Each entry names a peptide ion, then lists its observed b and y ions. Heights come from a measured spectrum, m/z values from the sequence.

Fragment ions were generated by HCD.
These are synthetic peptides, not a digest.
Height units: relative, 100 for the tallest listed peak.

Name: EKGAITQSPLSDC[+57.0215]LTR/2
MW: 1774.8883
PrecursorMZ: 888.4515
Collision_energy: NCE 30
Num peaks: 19
175.119 5 y1
258.145 11 b2
276.167 2 y2
315.166 3 b3
386.203 11 b4
499.287 13 b5
549.281 24 y4
664.308 5 y5
728.394 8 b7
751.340 9 y6
815.426 13 b8
823.930 20 y15^2+
961.477 75 y8
1048.509 67 y9
1176.568 31 y10
1277.615 100 y11
1390.699 29 y12
1461.737 3 y13
1518.758 26 y14

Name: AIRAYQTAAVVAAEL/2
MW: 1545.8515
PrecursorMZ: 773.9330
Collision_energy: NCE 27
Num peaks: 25
132.102 4 y1
261.145 15 y2
332.182 10 y3
402.722 1 b7^2+
403.219 10 y4
412.267 4 b4
438.240 16 b8^2+
473.759 64 b9^2+
502.287 10 y5
523.293 100 b10^2+
572.827 71 b11^2+
575.330 3 b5
601.356 1 y6
608.346 41 b12^2+
643.864 6 b13^2+
703.389 6 b6
708.386 2 b14^2+
804.436 4 b7
875.473 11 b8
946.510 44 b9
1045.579 57 b10
1144.647 32 b11
1215.684 19 b12
1286.722 16 b13
1415.764 1 b14

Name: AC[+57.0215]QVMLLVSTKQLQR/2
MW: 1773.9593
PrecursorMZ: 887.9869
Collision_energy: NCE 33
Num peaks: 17
175.119 28 y1
232.075 19 b2
360.134 50 b3
459.202 42 b4
544.320 12 y4
590.242 16 b5
593.369 9 y10^2+
658.890 9 y11^2+
703.327 18 b6
772.453 12 y13^2+
773.463 16 y6
816.411 12 b7
860.495 84 y7
959.563 83 y8
1072.647 100 y9
1185.731 71 y10
1316.772 83 y11

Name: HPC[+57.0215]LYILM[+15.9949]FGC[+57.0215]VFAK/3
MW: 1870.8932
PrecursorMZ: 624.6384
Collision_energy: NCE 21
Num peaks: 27
147.113 9 y1
218.150 8 y2
235.119 2 b2
336.152 8 b5^2+
365.218 8 y3
392.694 11 b6^2+
414.707 19 y7^2+
449.236 49 b7^2+
464.287 2 y4
488.225 33 y8^2+
508.234 5 b4
522.754 57 b8^2+
544.767 41 y9^2+
596.288 8 b9^2+
601.309 5 y10^2+
671.297 27 b5
681.339 60 y6
704.814 4 b11^2+
754.348 2 b12^2+
784.381 91 b6
827.883 6 b13^2+
828.407 100 y7
863.401 5 b14^2+
897.465 46 b7
975.443 57 y8
1044.500 21 b8
1088.527 15 y9

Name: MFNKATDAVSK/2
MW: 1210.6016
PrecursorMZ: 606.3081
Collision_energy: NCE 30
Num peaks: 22
147.113 15 y1
234.145 40 y2
279.116 15 b2
333.213 6 y3
404.250 13 y4
410.232 7 y8^2+
440.205 2 b8^2+
467.254 40 y9^2+
519.277 9 y5
521.254 45 b4
540.788 59 y10^2+
592.291 7 b5
620.325 33 y6
691.362 100 y7
693.339 2 b6
808.366 2 b7
819.457 5 y8
879.403 7 b8
933.500 65 y9
978.471 6 b9
1065.503 2 b10
1080.568 16 y10

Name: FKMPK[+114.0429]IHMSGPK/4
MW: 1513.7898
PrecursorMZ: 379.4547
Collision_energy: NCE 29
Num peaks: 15
147.113 41 y1
244.166 49 y2
276.171 39 b2
301.187 26 y3
328.663 32 y6^2+
370.203 17 y9^3+
385.205 13 y7^2+
388.219 63 y4
407.211 41 b3
506.274 12 y8^2+
519.260 47 y5
554.800 100 y9^2+
620.320 11 y10^2+
656.318 42 y6
769.403 46 y7

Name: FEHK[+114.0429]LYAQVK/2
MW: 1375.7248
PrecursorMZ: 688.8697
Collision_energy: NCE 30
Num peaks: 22
147.113 23 y1
246.181 25 y2
277.118 5 b2
374.240 6 y3
414.177 24 b3
445.277 17 y4
466.735 3 b6^2+
502.253 7 b7^2+
550.814 100 y8^2+
566.283 15 b8^2+
608.340 20 y5
615.336 11 y9^2+
615.817 6 b9^2+
656.315 16 b4
721.424 30 y6
769.399 16 b5
932.462 10 b6
963.562 36 y7
1003.500 13 b7
1100.621 13 y8
1131.558 17 b8
1230.627 9 b9

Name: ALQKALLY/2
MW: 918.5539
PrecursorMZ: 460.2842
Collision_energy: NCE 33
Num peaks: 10
182.081 100 y1
185.128 15 b2
295.165 22 y2
313.187 8 b3
441.282 12 b4
512.319 15 b5
607.381 11 y5
625.403 32 b6
735.440 9 y6
738.487 8 b7